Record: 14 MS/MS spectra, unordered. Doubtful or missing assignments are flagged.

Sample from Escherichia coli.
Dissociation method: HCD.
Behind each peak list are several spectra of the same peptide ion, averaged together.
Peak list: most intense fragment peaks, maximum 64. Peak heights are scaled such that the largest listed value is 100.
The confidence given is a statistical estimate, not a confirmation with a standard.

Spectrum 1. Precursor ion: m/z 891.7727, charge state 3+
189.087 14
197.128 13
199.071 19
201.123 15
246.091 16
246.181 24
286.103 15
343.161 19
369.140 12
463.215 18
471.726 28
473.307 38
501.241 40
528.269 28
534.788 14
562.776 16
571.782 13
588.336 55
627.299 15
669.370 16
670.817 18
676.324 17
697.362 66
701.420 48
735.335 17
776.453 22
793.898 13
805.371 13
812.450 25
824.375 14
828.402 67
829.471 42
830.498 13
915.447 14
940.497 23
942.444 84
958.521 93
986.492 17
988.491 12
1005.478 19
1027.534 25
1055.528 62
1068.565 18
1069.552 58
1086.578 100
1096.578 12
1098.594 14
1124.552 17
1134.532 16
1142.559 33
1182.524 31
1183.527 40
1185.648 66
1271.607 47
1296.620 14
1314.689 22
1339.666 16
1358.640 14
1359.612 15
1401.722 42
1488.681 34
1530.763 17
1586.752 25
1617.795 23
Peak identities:
246.181	y2
473.307	y4
588.336	y5
701.420	y6
829.471	y7
958.521	y8
501.241	b4
697.362	b6
828.402	b7
942.444	b8
471.726	b8++
1055.528	b9
528.269	b9++
1142.559	b10
571.782	b10++
1271.607	b11
1358.640	b12
1586.752	b14
812.450	y7-NH3
1069.552	y9-H2O
199.071	b2-NH3
463.215	b8-NH3++
1124.552	b10-H2O
562.776	b10-H2O++
627.299	b11-H2O++
670.817	b12-H2O++
735.335	b13-H2O++
669.370	a6
1027.534	a9
197.128	int PV
201.123	int LS
246.091	int MN
343.161	int LDN
Ranking:
  TNREPVMNLSESEVQ[Deamidated]EQLDNLVK (0.85)
  TNREPVMN[Deamidated]LSESEVQEQLDNLVK (0.10)
Explained intensity: 61%
Source protein: UPF0502 protein YceH (yceH, P29217)
Location: 42-64
Residues whose order the peaks leave open: T1-E4, P5-V6, E13-V14, N20-L21, V22-K23

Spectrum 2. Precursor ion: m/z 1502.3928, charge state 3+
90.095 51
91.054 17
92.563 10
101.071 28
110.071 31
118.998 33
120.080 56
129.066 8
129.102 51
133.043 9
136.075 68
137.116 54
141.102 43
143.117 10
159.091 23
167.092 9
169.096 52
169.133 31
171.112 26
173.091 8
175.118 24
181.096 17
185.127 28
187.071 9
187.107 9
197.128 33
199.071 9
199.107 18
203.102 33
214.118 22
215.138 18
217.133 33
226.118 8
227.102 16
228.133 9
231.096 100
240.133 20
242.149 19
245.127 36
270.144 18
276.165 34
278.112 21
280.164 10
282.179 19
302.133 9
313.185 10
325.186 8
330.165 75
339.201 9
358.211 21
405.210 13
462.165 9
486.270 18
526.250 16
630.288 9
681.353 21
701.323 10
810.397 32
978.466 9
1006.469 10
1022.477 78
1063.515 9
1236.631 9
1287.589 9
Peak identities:
175.118	y1
276.165	y2
405.210	y3
681.353	y5
810.397	y6
1022.477	y8
1287.589	y10
978.466	y17++
1063.515	y19++
231.096	b2
330.165	b3
526.250	b5-NH3
302.133	int TEA
313.185	int VVN
325.186	int LGPG
358.211	int PFI
462.165	int C[Carbamidomethyl]TEA
486.270	int PFIQ
101.071	imm(Q)
110.071	imm(H)
120.080	imm(F)
133.043	imm(C(cam))
136.075	imm(Y)
Ranking:
  TEVVNYC[Carbamidomethyl]TEAPFIQTLCPTLVLGPGSIN[Deamidated]QAHQPDEYLETR (0.65)
  TEVVN[Deamidated]YC[Carbamidomethyl]TEAPFIQTLCPTLVLGPGSINQAHQPDEYLETR (0.25)
Source protein: Acetylornithine deacetylase (argE, P23908)
Location: 325-364

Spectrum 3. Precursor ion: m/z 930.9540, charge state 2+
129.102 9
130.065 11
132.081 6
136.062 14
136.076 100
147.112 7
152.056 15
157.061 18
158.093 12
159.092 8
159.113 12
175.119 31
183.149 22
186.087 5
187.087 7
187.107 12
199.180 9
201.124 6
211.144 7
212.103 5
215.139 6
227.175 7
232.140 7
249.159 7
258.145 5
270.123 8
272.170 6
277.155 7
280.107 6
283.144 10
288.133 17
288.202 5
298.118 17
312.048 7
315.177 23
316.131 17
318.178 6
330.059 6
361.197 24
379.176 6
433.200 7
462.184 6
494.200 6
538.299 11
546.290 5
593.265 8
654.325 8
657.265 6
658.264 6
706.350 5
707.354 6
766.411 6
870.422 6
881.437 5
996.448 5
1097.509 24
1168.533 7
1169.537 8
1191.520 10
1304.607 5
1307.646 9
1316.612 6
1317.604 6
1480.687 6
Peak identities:
147.112	y1
318.178	y3
433.200	y4
546.290	y5
1191.520	y11
1304.607	y12
187.107	b2
258.145	b3
129.102	y1-H2O
159.113	a2
Ranking:
  SVAN[Deamidated]AIIAAC[Carbamidomethyl]DEVLN[Deamidated]NGK (0.70)
  SVAN[Deamidated]AIIAAC[Carbamidomethyl]DEVLNN[Deamidated]GK (0.15)
Source protein: Aspartate ammonia-lyase (aspA, P0AC38)
Location: 71-88

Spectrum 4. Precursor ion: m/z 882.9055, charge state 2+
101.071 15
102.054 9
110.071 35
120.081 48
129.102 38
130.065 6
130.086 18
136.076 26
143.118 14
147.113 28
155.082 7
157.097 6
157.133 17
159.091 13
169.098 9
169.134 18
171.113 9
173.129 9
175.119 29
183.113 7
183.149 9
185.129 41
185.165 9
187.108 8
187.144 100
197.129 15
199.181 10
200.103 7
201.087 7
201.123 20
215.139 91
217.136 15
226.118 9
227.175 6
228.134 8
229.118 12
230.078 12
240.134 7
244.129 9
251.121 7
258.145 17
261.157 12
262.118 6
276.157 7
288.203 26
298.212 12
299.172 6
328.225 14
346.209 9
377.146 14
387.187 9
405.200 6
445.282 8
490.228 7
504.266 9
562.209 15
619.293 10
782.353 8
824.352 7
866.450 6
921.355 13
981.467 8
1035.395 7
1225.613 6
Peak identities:
147.113	y1
276.157	y2
405.200	y3
504.266	y4
619.293	y5
782.353	y6
215.139	b2
328.225	b3
129.102	y1-H2O
130.086	y1-NH3
258.145	y2-H2O
387.187	y3-H2O
197.129	b2-H2O
187.144	a2
199.181	int LL-CO
201.123	int VE-CO
227.175	int LL
229.118	int VE
102.054	imm(E)
120.081	imm(F)
136.076	imm(Y)
Ranking:
  TLLMFDN[Deamidated]FYDVEEK (0.99)
Explained intensity: 50%
Source protein: Aconitate hydratase B (acnB, P36683)
Location: 122-135
Residues whose order the peaks leave open: T1-L2, M4-F8

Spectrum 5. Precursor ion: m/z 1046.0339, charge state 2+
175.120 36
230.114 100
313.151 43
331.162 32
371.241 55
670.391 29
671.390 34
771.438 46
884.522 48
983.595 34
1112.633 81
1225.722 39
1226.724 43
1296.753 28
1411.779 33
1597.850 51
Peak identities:
175.120	y1
371.241	y3
670.391	y6
771.438	y7
884.522	y8
983.595	y9
1112.633	y10
1225.722	y11
1296.753	y12
1411.779	y13
1597.850	y15
230.114	b2
331.162	b3
313.151	b3-H2O
1226.724	y11 M+1
Ranking:
  TQTYN[Deamidated]ADAIEVLTGLEPVR (0.99)
Explained intensity: 95%
Source protein: DNA topoisomerase 4 subunit B (parE, P20083)
Location: 2-20
Residues whose order the peaks leave open: T1-Q2, N5-A6, G14-E16, P17-V18

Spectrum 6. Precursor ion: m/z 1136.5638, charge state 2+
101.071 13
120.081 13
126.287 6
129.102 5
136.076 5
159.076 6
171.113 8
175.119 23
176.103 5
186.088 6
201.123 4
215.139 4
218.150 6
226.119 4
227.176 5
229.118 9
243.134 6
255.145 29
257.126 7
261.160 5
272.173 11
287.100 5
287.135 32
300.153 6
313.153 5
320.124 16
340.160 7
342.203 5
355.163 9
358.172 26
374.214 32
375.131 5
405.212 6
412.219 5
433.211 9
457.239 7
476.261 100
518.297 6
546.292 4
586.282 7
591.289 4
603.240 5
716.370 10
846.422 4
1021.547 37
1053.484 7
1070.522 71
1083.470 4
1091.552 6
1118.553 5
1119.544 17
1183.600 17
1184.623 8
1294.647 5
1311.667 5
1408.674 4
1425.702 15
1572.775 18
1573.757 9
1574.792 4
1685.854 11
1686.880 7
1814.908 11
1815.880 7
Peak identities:
175.119	y1
374.214	y3
716.370	y6
1070.522	y9
1183.600	y10
1311.667	y11
1573.757	y13
1815.880	y15
159.076	b2
287.135	b3
358.172	b4
457.239	b5
586.282	b6
1053.484	y9-NH3
1294.647	y11-NH3
1408.674	y12-H2O
340.160	b4-H2O
171.113	int AV
186.088	int GQ
201.123	int VE-CO
215.139	int EL-CO
226.119	int PQ
229.118	int VE
243.134	int EL
257.126	int GQA
261.160	int LF
300.153	int AVE
342.203	int VEL
355.163	int PQE
101.071	imm(Q)
120.081	imm(F)
Ranking:
  TGQAVELFN[Deamidated]QLPQELNDAQR (0.99)
Explained intensity: 49%
Source protein: Penicillin-binding protein activator LpoA (lpoA, P45464)
Location: 79-98
Residues whose order the peaks leave open: T1-G2, F8-N9, P12-E14, L15-D17, A18-Q19

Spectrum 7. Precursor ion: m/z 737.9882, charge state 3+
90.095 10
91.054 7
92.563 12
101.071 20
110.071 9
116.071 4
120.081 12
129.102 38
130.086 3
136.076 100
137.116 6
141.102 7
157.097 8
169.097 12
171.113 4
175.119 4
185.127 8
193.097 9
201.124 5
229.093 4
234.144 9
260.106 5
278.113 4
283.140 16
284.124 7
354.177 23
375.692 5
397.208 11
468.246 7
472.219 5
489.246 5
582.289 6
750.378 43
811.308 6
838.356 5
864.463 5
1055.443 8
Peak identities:
234.144	y2
397.208	y3
468.246	y4
582.289	y5
750.378	y7
375.692	y7++
1055.443	y10
838.356	b8
129.102	y1-H2O
130.086	y1-NH3
141.102	int PA-CO
157.097	int GV
169.097	int PA
260.106	int GVC
278.113	int GYG
283.140	int PAN
284.124	int DPA
354.177	int PANA
101.071	imm(Q)
136.076	imm(Y)
Ranking:
  TSQN[Deamidated]SVYGYGVCSDPANAYSK (0.90)
Explained intensity: 74%
Source protein: Ferrichrome outer membrane transporter/phage receptor (fhuA, P06971)
Location: 340-360
Residues whose order the peaks leave open: T1-G8, Y9-V11, C12-D14, P15-A16, S20-K21

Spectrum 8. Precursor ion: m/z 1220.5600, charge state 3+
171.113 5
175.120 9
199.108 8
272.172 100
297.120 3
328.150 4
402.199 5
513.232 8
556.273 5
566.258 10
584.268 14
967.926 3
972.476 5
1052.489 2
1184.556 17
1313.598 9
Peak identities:
175.120	y1
272.172	y2
972.476	y9
1184.556	y11
1313.598	y12
199.108	b2
328.150	b3
513.232	b5
584.268	b6
1052.489	b10
967.926	b17++
566.258	b6-H2O
171.113	a2
556.273	a6
Ranking:
  TPEGQAPEEIIMDQHEEIEAVEPDASAEQVDPR (0.90)
Explained intensity: 96%
Residues whose order the peaks leave open: T1-P2, G4-Q5, P7-I10, I11-E17, I18-V21, P23-D24, A25-D31

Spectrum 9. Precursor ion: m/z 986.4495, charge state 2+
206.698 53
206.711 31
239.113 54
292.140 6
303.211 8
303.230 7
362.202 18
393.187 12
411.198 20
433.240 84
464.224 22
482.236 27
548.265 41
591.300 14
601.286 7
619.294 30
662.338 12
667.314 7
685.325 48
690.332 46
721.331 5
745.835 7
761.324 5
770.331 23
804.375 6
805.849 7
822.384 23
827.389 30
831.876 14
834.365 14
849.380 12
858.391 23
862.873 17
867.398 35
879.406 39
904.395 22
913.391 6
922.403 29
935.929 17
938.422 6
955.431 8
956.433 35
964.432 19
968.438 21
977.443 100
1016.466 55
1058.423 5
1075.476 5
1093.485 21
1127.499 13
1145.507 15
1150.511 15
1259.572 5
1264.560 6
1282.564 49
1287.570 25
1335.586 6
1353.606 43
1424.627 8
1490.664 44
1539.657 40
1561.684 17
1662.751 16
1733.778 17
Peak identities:
362.202	y4
433.240	y5
548.265	y6
685.325	y7
822.384	y8
879.406	y9
1016.466	y10
1145.507	y11
1282.564	y12
1353.606	y13
1490.664	y14
745.835	y14++
1561.684	y15
1662.751	y16
831.876	y16++
1733.778	y17
867.398	y17++
935.929	y18++
239.113	b2
411.198	b4
482.236	b5
619.294	b6
690.332	b7
827.389	b8
956.433	b9
1093.485	b10
1150.511	b11
1287.570	b12
1424.627	b13
1539.657	b14
770.331	b14++
805.849	b15++
834.365	b16++
862.873	b17++
913.391	b18++
667.314	y7-H2O
804.375	y8-H2O
1127.499	y11-H2O
1264.560	y12-H2O
1335.586	y13-H2O
858.391	y17-H2O++
292.140	b3-H2O
393.187	b4-H2O
464.224	b5-H2O
601.286	b6-H2O
938.422	b9-H2O
1075.476	b10-H2O
761.324	b14-H2O++
904.395	b18-H2O++
591.300	a6
662.338	a7
1259.572	a12
977.443	p-H2O++
Ranking:
  THATAHAHEHGHHDAGGTK (0.99)
Explained intensity: 87%
Source protein: Cytochrome bo(3) ubiquinol oxidase subunit 3 (cyoC, P0ABJ3)
Location: 7-25
Residues whose order the peaks leave open: none

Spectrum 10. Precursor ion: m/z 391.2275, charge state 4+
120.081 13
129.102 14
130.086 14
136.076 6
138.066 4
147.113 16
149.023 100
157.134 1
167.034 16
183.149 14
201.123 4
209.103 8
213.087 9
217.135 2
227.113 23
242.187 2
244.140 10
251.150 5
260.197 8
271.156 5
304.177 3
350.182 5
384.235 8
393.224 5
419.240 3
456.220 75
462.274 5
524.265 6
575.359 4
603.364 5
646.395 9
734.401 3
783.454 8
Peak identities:
147.113	y1
260.197	y2
462.274	y4
575.359	y5
646.395	y6
783.454	y7
244.140	b2
456.220	b4
129.102	y1-H2O
130.086	y1-NH3
242.187	y2-H2O
227.113	b2-NH3
209.103	int HA
213.087	int PD
251.150	int LH
393.224	int HALA
419.240	int PLHA
603.364	int PLHALA
Ranking:
  SRPDIPLHALAMLK (0.99)
Explained intensity: 54%
Source protein: Aconitate hydratase B (acnB, P36683)
Location: 190-203
Residues whose order the peaks leave open: S1-R2, P3-D4, I5-L7, A11-M12

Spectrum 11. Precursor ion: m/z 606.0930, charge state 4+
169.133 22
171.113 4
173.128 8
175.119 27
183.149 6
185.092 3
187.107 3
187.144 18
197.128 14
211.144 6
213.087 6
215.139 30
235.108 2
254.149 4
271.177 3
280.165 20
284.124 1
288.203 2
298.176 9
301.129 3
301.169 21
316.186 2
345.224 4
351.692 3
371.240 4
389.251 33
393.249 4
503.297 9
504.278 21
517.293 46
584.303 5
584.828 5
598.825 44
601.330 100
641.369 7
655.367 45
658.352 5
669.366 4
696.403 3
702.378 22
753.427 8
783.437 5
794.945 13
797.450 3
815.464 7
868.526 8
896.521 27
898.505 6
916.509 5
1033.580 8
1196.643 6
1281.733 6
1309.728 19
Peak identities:
175.119	y1
288.203	y2
389.251	y3
504.278	y4
601.330	y5
301.169	y5++
702.378	y6
351.692	y6++
815.464	y7
916.509	y8
215.139	b2
371.240	b3
696.403	b6
783.437	b7
896.521	b8
1033.580	b9
517.293	b9++
1196.643	b10
598.825	b10++
1309.728	b11
655.367	b11++
753.427	b13++
271.177	y2-NH3
584.303	y5-NH3
797.450	y7-H2O
898.505	y8-H2O
197.128	b2-H2O
794.945	b14-H2O++
187.144	a2
868.526	a8
1281.733	a11
183.149	int LP-CO
185.092	int PD-CO
211.144	int LP
213.087	int PD
280.165	int PVT-H2O
298.176	int PVT
301.129	int HY
316.186	int TLT
Ranking:
  TLRPVESIHYLPVTLTPDTLR (0.99)
Explained intensity: 88%
Source protein: Hydroxycarboxylate dehydrogenase A (hcxA, P45579)
Location: 331-351
Residues whose order the peaks leave open: T1-L2, P4-E6, P12-V13

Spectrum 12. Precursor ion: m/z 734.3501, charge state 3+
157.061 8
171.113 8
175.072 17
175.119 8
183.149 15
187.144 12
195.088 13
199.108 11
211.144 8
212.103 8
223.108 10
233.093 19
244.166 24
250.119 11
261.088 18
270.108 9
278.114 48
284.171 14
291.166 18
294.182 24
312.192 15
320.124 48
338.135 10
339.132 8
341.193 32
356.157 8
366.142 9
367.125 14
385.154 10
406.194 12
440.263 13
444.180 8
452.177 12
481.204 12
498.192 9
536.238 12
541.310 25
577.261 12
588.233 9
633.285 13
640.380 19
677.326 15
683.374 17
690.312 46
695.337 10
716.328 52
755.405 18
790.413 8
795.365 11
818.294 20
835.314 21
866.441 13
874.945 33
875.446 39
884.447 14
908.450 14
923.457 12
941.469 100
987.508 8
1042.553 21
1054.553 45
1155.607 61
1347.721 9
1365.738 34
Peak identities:
284.171	y2
341.193	y3
440.263	y4
541.310	y5
640.380	y6
755.405	y7
884.447	y8
941.469	y9
1054.553	y10
1155.607	y11
1365.738	y13
683.374	y13++
875.446	y17++
175.072	b2
338.135	b3
452.177	b4
866.441	y8-H2O
923.457	y9-H2O
1347.721	y13-H2O
157.061	b2-H2O
320.124	b3-H2O
818.294	b8-H2O
171.113	int IG
183.149	int PL-CO
195.088	int GH
211.144	int PL
212.103	int NP
250.119	int YN-CO
270.108	int PDG
278.114	int YN
294.182	int PLT-H2O
312.192	int PLT
Ranking:
  SSYNPDGN[Deamidated]PLTIGEDVTVGHK (0.90)
  SSYN[Deamidated]PDGNPLTIGEDVTVGHK (0.05)
Explained intensity: 60%
Source protein: Protein YrdA (yrdA, P0A9W9)
Location: 72-92
Residues whose order the peaks leave open: P5-N8, P9-L10, H20-K21

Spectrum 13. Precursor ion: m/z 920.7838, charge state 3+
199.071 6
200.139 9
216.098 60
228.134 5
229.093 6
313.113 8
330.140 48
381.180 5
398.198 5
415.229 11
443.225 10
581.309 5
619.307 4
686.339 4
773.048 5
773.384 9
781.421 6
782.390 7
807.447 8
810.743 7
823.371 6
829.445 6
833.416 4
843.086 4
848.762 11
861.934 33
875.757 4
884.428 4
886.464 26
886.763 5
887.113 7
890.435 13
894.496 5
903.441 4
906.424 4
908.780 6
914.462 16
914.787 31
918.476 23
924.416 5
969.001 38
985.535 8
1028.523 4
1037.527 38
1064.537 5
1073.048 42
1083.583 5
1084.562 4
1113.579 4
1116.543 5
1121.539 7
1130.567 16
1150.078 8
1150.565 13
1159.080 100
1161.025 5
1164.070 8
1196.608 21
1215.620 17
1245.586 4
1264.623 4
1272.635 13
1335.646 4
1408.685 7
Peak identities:
581.309	y5
781.421	y7
894.496	y8
1196.608	y11
1408.685	y13
833.416	y15++
861.934	y16++
918.476	y17++
969.001	y18++
1037.527	y19++
1073.048	y20++
1130.567	y21++
1159.080	y22++
1215.620	y23++
810.743	y23+++
887.113	y25+++
216.098	b2
1028.523	y19-H2O++
1150.078	y22-H2O++
1150.565	y22-NH3++
1264.623	y24-NH3++
199.071	b2-NH3
313.113	b3-H2O
914.787	p-H2O+++
Ranking:
  TNN[Deamidated]IGDAHTIGTRPDNGMLSLGVSYR (0.55)
  TN[Deamidated]NIGDAHTIGTRPDNGMLSLGVSYR (0.45)
Source protein: Outer membrane protein A (ompA, P0A910)
Location: 165-190

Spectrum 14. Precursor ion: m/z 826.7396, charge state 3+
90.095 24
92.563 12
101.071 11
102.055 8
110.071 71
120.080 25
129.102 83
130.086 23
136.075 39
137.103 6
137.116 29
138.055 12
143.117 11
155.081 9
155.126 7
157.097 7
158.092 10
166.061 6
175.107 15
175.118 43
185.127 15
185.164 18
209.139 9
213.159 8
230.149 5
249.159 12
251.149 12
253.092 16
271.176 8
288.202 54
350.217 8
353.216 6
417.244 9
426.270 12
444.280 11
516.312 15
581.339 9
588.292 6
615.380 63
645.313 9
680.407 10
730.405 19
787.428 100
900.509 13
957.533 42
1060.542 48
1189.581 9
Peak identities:
175.118	y1
288.202	y2
417.244	y3
516.312	y4
615.380	y5
730.405	y6
787.428	y7
900.509	y8
957.533	y9
1060.542	y10
1189.581	y11
444.280	b4
581.339	b5
680.407	b6
588.292	b10++
645.313	b11++
158.092	y1-NH3
271.176	y2-NH3
157.097	b3-H2O++
426.270	b4-H2O
175.107	a2
230.149	int TK
251.149	int LH
253.092	int HD
350.217	int LHV
102.055	imm(E)
110.071	imm(H)
Ranking:
  TTKLHVHDENNECGIGDVVEIR (0.99)
Explained intensity: 63%
Source protein: Small ribosomal subunit protein uS17 (rpsQ, P0AG63)
Location: 41-62
Residues whose order the peaks leave open: T1-L4, H7-N10